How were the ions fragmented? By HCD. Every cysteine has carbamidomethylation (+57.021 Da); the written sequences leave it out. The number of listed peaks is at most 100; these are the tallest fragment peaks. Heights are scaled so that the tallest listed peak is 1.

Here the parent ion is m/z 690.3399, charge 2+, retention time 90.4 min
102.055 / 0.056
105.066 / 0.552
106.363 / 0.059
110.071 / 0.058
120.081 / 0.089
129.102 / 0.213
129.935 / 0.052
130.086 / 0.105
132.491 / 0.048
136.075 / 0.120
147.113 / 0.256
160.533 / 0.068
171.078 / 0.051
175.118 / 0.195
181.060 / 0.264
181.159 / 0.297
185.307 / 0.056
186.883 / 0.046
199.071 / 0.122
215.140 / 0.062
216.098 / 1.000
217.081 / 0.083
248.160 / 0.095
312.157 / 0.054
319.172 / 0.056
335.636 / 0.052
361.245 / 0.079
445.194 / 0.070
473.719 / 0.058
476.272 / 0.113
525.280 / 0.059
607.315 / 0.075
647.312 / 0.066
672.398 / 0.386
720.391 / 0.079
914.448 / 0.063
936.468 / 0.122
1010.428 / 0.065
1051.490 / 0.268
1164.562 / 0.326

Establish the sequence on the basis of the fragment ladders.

With m/z 690.3399 and charge 2+, the precursor has a neutral mass of 1378.665 Da.

y ladder, read from the C-terminal end, beginning with water plus a proton (19.018):
y1 147.113: +128.095 = K
y2 248.160: +101.047 = T
y3 361.245: +113.085 = L/I
y4 476.272: +115.027 = D
y5 607.315: +131.043 = M
y6 720.391: +113.076 = L/I
y8 936.468: +216.077 = a gap that fits D + T, or E + S (order open)
y9 1051.490: +115.022 = D
y10 1164.562: +113.072 = L/I
Taking the last y ion from MH+ leaves 215.11 = a gap that fits K + S, or N + T, or Q + S (order open)

Partial sequence: [215.11]LD[216.077]LMDLTK. Each L may be isoleucine.

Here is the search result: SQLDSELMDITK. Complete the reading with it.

215.11 = SQ (calculated 215.091)
216.077 = SE (calculated 216.075)
Whole peptide: calculated 1378.665 Da, measured 1378.665.

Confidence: 0.99
Assigned peaks: y1 = 147.113, y2 = 248.160, y3 = 361.245, y4 = 476.272, y5 = 607.315, y6 = 720.391, y8 = 936.468, y9 = 1051.490, y10 = 1164.562, b2 = 216.098, y1-H2O = 129.102, y1-NH3 = 130.086, b2-NH3 = 199.071, b3-NH3 = 312.157, int(IT) = 215.140, int(SE) = 217.081, int(LDSE) = 445.194, Imm-E = 102.055